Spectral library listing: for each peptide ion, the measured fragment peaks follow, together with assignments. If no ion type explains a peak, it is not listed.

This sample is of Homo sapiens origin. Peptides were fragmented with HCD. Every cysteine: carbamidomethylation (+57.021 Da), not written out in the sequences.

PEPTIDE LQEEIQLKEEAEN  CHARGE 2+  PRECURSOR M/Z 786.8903
101.071; 6 = immonium Q
102.055; 6 = immonium E
133.061; 10 = y1
201.087; 10 = internal-EA
214.154; 7 = a2
225.123; 25 = b2-NH3
231.097; 5 = internal-EE-CO
241.080; 6 = internal-EE-H2O
242.149; 100 = b2
244.093; 19 = y2-H2O
259.093; 18 = internal-EE
262.103; 5 = y2
330.130; 7 = internal-EEA
371.194; 27 = b3
387.149; 7 = internal-QEE
482.222; 6 = b4-H2O
483.210; 7 = b4-NH3
500.231; 26 = b4
613.318; 8 = b5
719.316; 19 = y6
724.352; 7 = b6-NH3
741.379; 8 = b6
832.403; 7 = y7
943.428; 21 = y8-NH3
960.459; 7 = y8
1073.543; 10 = y9
1202.575; 8 = y10
1314.588; 9 = y11-NH3
1331.611; 19 = y11
Reliability: 99%

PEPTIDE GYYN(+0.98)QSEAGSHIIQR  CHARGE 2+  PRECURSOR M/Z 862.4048
136.075; 100 = immonium Y
175.119; 29 = y1
193.097; 45 = a2
221.092; 27 = b2
244.093; 8 = internal-N(+0.98)Q
251.102; 4 = internal-YN(+0.98)-CO
279.097; 17 = internal-YN(+0.98)
303.177; 30 = y2
384.154; 13 = b3
407.156; 11 = internal-YN(+0.98)Q
416.261; 45 = y3
442.157; 5 = internal-YYN(+0.98)
499.182; 11 = b4
529.345; 20 = y4
549.285; 10 = y10 2+
604.312; 10 = y11-H2O 2+
604.805; 28 = y11-NH3 2+
613.318; 12 = y11 2+
666.403; 23 = y5
670.830; 16 = y12 2+
743.356; 5 = y13-H2O 2+
743.852; 7 = y13-NH3 2+
752.361; 20 = y13 2+
810.456; 66 = y7
853.401; 7 = precursor-H2O 2+
853.898; 12 = precursor-NH3 2+
881.493; 69 = y8
1010.536; 42 = y9
1079.552; 8 = y10-H2O
1080.548; 8 = y10-NH3
1097.567; 82 = y10
1177.455; 4 = b11-H2O
1195.465; 8 = b11
1207.612; 4 = y11-H2O
1208.603; 14 = y11-NH3
1225.626; 22 = y11
1308.547; 8 = b12
1323.628; 4 = y12-NH3
1340.654; 31 = y12
1503.720; 8 = y13
Reliability: 99%

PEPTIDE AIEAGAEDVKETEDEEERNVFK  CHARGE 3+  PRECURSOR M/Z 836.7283
185.128; 74 = b2
245.076; 4 = internal-ED
258.108; 4 = internal-EAG
294.181; 15 = y2
314.171; 32 = b3
329.146; 5 = internal-EAGA
373.133; 3 = internal-GAED
525.764; 8 = y8 2+
663.397; 4 = y5
762.841; 4 = y12 2+
763.342; 4 = y12 2+ isotope
792.428; 4 = y6
826.887; 21 = y13 2+
876.427; 31 = y14 2+
933.934; 21 = y15 2+
989.449; 4 = y16-H2O 2+
998.459; 43 = y16 2+
1024.959; 3 = y17-H2O 2+
1025.465; 5 = y17-NH3 2+
1033.984; 19 = y17 2+
1050.519; 13 = y8
1053.488; 4 = y18-H2O 2+
1053.982; 9 = y18-NH3 2+
1062.492; 87 = y18 2+
1088.997; 11 = y19-H2O 2+
1089.483; 18 = y19-NH3 2+
1098.008; 100 = y19 2+
1108.011; 4 = b20 2+
1153.524; 23 = y20-H2O 2+
1154.023; 45 = y20-NH3 2+
1162.529; 92 = y20 2+
1165.531; 5 = y9
1395.642; 19 = y11
1524.667; 12 = y12
1652.795; 9 = y13
Reliability: 99%